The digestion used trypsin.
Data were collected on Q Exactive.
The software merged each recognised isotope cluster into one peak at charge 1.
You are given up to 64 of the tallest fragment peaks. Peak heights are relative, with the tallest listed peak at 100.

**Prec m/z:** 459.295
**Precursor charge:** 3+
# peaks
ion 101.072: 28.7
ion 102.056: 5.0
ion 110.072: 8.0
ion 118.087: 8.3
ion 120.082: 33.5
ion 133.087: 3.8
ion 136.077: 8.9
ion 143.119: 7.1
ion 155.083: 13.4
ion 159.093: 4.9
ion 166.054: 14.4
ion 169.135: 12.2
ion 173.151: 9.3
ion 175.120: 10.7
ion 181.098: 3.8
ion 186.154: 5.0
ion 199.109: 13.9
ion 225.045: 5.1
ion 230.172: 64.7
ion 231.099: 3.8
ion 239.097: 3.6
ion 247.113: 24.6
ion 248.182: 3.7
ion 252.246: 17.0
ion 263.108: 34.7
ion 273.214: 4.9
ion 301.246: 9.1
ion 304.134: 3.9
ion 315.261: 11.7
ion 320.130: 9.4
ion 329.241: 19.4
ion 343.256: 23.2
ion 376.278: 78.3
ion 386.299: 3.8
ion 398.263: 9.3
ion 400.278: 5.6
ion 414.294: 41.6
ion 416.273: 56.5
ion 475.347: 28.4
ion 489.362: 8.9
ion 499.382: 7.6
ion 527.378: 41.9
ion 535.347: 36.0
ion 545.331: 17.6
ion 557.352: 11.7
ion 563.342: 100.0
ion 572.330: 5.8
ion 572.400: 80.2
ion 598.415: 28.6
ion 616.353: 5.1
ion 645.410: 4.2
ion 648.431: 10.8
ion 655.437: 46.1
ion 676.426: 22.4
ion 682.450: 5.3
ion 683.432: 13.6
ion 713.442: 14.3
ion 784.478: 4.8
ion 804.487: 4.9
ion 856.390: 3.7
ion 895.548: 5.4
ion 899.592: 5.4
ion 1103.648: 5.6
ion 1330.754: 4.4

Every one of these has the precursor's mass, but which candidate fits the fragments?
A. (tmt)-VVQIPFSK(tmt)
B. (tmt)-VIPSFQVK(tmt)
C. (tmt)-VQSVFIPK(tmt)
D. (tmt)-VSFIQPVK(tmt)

D
Matched b and y ion counts: 2 for A, 3 for B, 2 for C and 8 for D.

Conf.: 0.99
Explained peaks: imm(Q) 101.072 | imm(F) 120.082 | cleaved tag 230.172 | a1 301.246 | b1 329.241 | y1 376.278 | b2-H2O 398.263 | b2 416.273 | y2 475.347 | a3 535.347 | b3-H2O 545.331 | b3 563.342 | y3 572.400 | a4 648.431 | b4 676.426 | y4-H2O 682.450 | y4-NH3 683.432 | b5 804.487